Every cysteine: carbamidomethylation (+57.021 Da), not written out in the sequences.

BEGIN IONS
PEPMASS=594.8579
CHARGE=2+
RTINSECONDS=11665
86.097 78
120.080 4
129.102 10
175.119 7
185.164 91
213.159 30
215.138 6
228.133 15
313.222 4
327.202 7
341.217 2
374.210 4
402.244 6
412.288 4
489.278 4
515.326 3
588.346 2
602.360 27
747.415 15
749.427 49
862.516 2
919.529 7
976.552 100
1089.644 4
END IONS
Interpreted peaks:
ion	m/z
y1	175.119
y3	402.244
y4	515.326
y5	602.360
y6	749.427
y7	862.516
y8	919.529
y9	976.552
y10	1089.644
b2	213.159
b4	327.202
a2	185.164
int(VQ)	228.133
int(IVQ)	341.217
imm(L/I)	86.097
imm(F)	120.080
Leading candidate: VLGGLFSIVQR (99%)
PTMs: none
Elemental formula: C55H93N15O14
Theoretical neutral mass: 1187.7026 Da
Share of listed intensity explained: 90%
Bond coverage: 9 of 10
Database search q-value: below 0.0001
Protein match: oligopeptidase A (prlC, Q88RN3)
Organism: Pseudomonas putida

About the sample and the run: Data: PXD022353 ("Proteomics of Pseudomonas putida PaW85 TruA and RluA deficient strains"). organism=Pseudomonas putida KT2440. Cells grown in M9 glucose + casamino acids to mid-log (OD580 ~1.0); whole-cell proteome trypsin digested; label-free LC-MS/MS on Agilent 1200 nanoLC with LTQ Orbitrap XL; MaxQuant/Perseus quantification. The sample: strain: PaW85 (KT2440 isogenic); material: whole cells; genotype: rluA deletion; medium: M9 glucose + casamino acids; time: mid-log phase. enzyme=trypsin. Acquisition was done on LTQ Orbitrap XL.